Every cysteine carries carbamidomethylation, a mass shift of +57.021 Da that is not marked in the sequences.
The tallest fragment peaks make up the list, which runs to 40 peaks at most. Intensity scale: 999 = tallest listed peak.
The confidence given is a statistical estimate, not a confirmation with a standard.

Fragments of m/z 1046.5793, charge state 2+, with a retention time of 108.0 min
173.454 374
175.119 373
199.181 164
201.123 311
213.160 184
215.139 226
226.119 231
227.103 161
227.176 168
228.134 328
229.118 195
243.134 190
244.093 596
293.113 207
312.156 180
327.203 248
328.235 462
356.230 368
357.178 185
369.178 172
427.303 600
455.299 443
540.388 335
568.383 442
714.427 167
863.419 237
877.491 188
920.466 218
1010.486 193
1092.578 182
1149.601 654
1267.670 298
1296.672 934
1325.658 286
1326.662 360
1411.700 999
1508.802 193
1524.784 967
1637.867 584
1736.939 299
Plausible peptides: {"KGGIVILDFGSQYNQLIAR": 0.99}
Mods: none | Molecular formula: C95H154N26O27 | Error: -1.7 ppm | Intensity explained: 71% | Bonds covered: 10 of 18 | Measured neutral mass: 2091.144 Da | Residues whose order the peaks leave open: K1-I4, S11-Q12, N14-A18
Assigned peaks: 175.119 y1, 714.427 y6, 877.491 y7, 1092.578 y9, 1149.601 y10, 1296.672 y11, 1411.700 y12, 1524.784 y13, 1637.867 y14, 1736.939 y15, 356.230 b4, 455.299 b5, 568.383 b6, 226.119 b3-NH3, 328.235 a4, 427.303 a5, 540.388 a6, 199.181 int. IL-CO, 201.123 int. LD-CO, 213.160 int. IV, 227.176 int. IL, 228.134 int. GGI, 229.118 int. LD, 327.203 int. GGIV

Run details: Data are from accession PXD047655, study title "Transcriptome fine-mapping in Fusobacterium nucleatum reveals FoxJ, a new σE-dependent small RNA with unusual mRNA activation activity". Organism: Fusobacterium nucleatum subsp. nucleatum ATCC 23726. Experimental condition: strain: ATCC 23726; material: cells; genome: NZ_CP028109.1. Proteins were cut into peptides with trypsin. MS instrument: Orbitrap Fusion | fragmentation: HCD.